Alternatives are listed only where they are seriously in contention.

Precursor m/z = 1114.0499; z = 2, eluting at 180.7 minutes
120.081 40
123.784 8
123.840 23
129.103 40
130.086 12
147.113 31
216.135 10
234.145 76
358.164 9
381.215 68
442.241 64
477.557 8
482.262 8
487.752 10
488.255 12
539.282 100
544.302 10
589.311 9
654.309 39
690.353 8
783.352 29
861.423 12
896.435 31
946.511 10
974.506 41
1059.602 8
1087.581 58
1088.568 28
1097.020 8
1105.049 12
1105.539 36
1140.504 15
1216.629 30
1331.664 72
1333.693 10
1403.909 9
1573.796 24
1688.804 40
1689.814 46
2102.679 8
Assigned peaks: 147.11 (y1), 234.15 (y2), 381.22 (y3), 482.26 (y4), 539.28 (y5), 654.31 (y6), 783.35 (y7), 896.44 (y8), 1140.50 (y10), 442.24 (b3), 589.31 (b4), 690.35 (b5), 861.42 (b7), 974.51 (b8), 1087.58 (b9), 544.30 (b9++), 1216.63 (b10), 1331.66 (b11), 1573.80 (b13), 1688.80 (b14), 129.10 (y1-H2O), 130.09 (y1-NH3), 216.14 (y2-H2O), 946.51 (a8), 1059.60 (a9), 1105.05 (precursor-H2O++), 1105.54 (precursor-NH3++), 358.16 (internal-IED), 120.08 (F immonium), 1689.81 (b14 13C)
Assignment: (cam)-RLDFTGNLIEDIEDGTFSK
ID confidence: 0.55
Runners-up: RLD(cam)FTGNLIEDIEDGTFSK (prob. 0.10)
These differ only in where the modification sits.

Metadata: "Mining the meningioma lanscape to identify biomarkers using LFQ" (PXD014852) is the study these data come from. The biological source of the sample is Homo sapiens. Sample conditions: material: brain tumor tissue; clinical group: meningioma. Protease used: trypsin. MS2 spectra: HCD, acquired on Q Exactive.